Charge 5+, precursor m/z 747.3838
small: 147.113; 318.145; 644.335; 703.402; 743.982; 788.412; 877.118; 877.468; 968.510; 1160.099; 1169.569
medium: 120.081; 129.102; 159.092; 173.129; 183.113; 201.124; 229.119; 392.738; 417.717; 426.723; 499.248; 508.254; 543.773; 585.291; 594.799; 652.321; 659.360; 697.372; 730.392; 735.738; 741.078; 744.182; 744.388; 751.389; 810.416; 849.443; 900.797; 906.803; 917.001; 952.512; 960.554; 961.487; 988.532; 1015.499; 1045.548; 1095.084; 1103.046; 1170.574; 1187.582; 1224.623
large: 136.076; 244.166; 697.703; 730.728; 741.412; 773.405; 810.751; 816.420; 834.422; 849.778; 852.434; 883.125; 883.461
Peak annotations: 147.113 -> y1; 244.166 -> y2; 392.738 -> y7^2+; 917.001 -> y16^2+; 952.512 -> y17^2+; 1045.548 -> y19^2+; 697.372 -> y19^3+; 1095.084 -> y20^2+; 730.392 -> y20^3+; 773.405 -> y21^3+; 816.420 -> y22^3+; 849.443 -> y23^3+; 883.125 -> y24^3+; 906.803 -> y25^3+; 652.321 -> b6; 751.389 -> b7; 852.434 -> b8; 426.723 -> b8^2+; 1015.499 -> b9; 508.254 -> b9^2+; 543.773 -> b10^2+; 1187.582 -> b11; 129.102 -> y1-H2O; 834.422 -> b8-H2O; 417.717 -> b8-H2O^2+; 499.248 -> b9-H2O^2+; 1169.569 -> b11-H2O; 585.291 -> b11-H2O^2+; 743.982 -> p-NH3^5+; 173.129 -> int VT-CO; 183.113 -> int VT-H2O; 201.124 -> int VT; 229.119 -> int VE; 120.081 -> F immonium; 136.076 -> Y immonium; 697.703 -> y19^3+ isotope; 730.728 -> y20^3+ isotope; 744.182 -> p-NH3^5+ isotope; 744.388 -> p-NH3^5+ 2nd isotope; 849.778 -> y23^3+ isotope; 883.461 -> y24^3+ isotope
Likeliest peptide: SRGFGFVTYATVEEVDAAMNARPHKVDGRVVEPK
Estimated probability: 90%
Chemical formula: C164H258N48O50S
Neutral mass: 3731.883 Da
Order taken from the database: S1-F6, D16-A17, M19-D27, G28-E32

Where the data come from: Sample origin: Homo sapiens. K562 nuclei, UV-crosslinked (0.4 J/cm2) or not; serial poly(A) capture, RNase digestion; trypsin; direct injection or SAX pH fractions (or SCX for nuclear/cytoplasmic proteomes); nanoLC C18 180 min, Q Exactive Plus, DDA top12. Sample details: strain: K562; material: nuclear fraction; extract: total protein; method: nanoLC-MS/MS Q Exactive Plus, data-dependent; fraction: unfractionated. Proteins were digested with trypsin. Precursors were fragmented using HCD.